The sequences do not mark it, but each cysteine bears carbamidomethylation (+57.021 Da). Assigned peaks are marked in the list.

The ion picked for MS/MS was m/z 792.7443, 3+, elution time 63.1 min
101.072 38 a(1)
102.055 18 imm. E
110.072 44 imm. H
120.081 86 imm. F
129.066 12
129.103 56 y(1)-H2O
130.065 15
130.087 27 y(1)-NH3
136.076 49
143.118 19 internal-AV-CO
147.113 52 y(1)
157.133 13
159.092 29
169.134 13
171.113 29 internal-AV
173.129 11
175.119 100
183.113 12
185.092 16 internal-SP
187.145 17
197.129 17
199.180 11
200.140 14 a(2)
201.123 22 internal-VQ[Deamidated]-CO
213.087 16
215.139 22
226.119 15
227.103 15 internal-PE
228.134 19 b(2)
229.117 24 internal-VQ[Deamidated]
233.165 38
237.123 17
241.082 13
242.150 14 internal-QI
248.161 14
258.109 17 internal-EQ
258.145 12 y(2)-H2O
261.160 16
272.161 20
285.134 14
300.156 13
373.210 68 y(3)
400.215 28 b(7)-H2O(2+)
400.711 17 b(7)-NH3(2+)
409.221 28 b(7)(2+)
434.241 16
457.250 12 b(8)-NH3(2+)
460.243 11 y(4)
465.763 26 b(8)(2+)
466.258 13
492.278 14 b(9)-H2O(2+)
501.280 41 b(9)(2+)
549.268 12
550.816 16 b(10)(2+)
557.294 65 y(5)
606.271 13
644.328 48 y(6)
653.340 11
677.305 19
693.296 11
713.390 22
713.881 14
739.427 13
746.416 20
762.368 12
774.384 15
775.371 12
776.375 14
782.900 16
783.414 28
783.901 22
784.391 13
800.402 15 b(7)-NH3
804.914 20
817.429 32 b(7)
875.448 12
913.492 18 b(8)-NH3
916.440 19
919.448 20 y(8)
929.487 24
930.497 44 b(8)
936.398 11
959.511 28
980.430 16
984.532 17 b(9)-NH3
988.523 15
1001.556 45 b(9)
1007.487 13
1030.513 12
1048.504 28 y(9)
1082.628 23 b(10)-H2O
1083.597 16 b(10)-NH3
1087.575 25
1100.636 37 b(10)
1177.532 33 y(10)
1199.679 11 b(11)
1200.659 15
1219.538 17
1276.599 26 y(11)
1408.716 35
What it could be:
1) QVIHPNQIAVVQ[Deamidated]EQFSPSPEK | secure
Elemental formula: C106H166N28O34; Share of listed intensity explained: 54%; Taxon: Homo sapiens; Neutral mass: 2375.211 Da

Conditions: Taxon: Homo sapiens. Sample details: material: liver tissue; method: LC-MS/MS, Q Exactive HF. Protein digestion was performed with trypsin. The fragments were produced by HCD.